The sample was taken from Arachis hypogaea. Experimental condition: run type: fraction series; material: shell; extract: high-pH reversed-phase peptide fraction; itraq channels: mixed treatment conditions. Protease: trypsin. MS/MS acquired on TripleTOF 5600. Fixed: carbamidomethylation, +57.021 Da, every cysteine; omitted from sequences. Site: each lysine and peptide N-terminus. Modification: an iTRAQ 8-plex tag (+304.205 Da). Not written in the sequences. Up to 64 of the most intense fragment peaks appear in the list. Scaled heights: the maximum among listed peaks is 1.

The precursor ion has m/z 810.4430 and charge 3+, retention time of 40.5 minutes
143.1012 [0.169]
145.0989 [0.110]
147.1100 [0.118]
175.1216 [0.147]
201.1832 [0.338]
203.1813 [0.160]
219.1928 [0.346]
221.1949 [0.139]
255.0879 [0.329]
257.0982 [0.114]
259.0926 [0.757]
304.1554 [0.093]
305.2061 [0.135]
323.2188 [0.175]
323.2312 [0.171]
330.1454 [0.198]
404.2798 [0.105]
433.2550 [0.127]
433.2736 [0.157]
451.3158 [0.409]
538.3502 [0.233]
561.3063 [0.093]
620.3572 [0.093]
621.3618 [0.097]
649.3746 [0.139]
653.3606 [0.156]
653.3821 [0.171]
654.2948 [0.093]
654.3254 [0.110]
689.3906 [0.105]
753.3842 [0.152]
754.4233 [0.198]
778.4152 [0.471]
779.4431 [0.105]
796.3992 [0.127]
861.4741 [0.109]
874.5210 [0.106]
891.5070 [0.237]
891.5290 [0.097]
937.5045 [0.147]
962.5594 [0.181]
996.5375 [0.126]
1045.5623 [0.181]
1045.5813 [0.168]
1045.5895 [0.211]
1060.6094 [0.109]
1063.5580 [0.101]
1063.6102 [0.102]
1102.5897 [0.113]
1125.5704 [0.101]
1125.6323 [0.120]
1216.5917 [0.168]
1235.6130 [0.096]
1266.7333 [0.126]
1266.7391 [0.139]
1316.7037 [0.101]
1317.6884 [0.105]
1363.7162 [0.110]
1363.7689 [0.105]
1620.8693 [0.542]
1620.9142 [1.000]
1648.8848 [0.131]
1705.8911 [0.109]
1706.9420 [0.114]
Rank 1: TTAAELATIQEELTN[Deamidated]SK
ID confidence: 0.99
PTMs: deamidation on N15 | Chemical formula: C90[13C]14H177N25[15N]2O38 | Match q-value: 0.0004 | Measured neutral mass: 2428.307 Da | Order not shown by the fragments: T1-A4, I9-E11, E12-L13
Annotation:
ion	m/z
y1	451.32
y2	538.35
b4	649.37
y3	653.38
y4	754.42
b5	778.42
b6	891.51
b7	962.56
y6	996.54
b8-H2O	1045.58
b8	1063.61